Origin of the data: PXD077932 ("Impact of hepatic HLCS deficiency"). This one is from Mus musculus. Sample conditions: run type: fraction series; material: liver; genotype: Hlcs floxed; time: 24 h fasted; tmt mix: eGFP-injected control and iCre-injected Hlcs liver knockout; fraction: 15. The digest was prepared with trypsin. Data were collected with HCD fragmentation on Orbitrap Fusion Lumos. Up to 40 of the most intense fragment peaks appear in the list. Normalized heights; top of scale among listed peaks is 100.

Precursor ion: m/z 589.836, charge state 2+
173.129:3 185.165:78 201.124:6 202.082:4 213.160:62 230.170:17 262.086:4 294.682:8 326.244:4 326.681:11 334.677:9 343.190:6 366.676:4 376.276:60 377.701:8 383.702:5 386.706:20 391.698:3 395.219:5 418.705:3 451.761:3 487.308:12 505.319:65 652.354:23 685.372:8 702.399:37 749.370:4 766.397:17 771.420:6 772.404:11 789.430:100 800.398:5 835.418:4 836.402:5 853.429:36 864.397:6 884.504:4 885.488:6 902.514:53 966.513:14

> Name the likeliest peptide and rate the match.
IVLSNM(+15.99)EK(+229.16)
Confidence: 99%

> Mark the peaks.
y(5)-CH4SO+ = 789.430; a(2)+ = 185.165; y(2)+ = 505.319; b(2)+ = 213.160; y(1)+ = 376.276; y(6)-CH4SO+ = 902.514; y(4)-CH4SO+ = 702.399; y(5)+ = 853.429; y(3)+ = 652.354; intact tag = 230.170; y(4)+ = 766.397; y(6)+ = 966.513; y(2)-H2O+ = 487.308; LS internal = 201.124; y(5)-NH3+ = 836.402; y(4)++ = 383.702; SN internal = 202.082; b(3)+ = 326.244; y(5)-H2O+ = 835.418; y(4)-NH3+ = 749.370; NM(+15.99) internal = 262.086; LS-CO internal = 173.129; y(5)-NH3++ = 418.705

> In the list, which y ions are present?
y1, y2, y3, y4, y5 and y6.

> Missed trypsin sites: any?
None.

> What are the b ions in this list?
b2 and b3.